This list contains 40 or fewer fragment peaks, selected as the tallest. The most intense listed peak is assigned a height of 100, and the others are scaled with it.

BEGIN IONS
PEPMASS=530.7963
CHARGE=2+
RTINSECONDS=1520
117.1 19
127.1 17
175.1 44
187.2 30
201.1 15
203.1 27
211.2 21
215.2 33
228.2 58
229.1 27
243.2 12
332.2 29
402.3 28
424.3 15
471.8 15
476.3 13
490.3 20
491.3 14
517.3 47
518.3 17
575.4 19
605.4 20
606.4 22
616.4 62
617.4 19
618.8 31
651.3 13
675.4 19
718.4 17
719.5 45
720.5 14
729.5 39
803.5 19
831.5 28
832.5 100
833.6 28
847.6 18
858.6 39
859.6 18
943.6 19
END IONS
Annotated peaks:
ion	m/z
a2 or y1	175.1
b2	203.1
y2-NH3	215.2
b3	332.2
y5	517.3
y5 iso1	518.3
y6	616.4
y6 iso1	617.4
y7	729.5
y8	858.6
y8 iso1	859.6
Assignment: AMEIVTAIGR [99%]
Modifications: none | Precursor mass error: +3.2 ppm | Backbone bonds with an ion: 4 of 9 | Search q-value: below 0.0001 | Species: Nitrosopumilus maritimus | Observed mass: 1059.578 Da | Residues the ladder does not order: A1-M2, T6-R10

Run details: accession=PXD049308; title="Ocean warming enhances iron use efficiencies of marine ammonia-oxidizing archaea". Material from Nitrosopumilus maritimus SCM1 was analysed. The study asks how growth temperature and iron availability interact to shape iron requirements and iron use efficiency in the marine ammonia-oxidizing archaeon Nitrosopumilus maritimus SCM1. Cultures were grown at 23, 27 and 32 °C under low-iron (250 nM) and high-iron (1.25 µM) conditions, and whole-cell proteomes were compared. Recorded for this sample: strain: SCM1; material: whole cells; medium: trace metal clean medium with 1 mM ammonia. Enzyme: trypsin. The mass spectrometer was Orbitrap Fusion. Expect fragment mass errors of up to 0.5 m/z.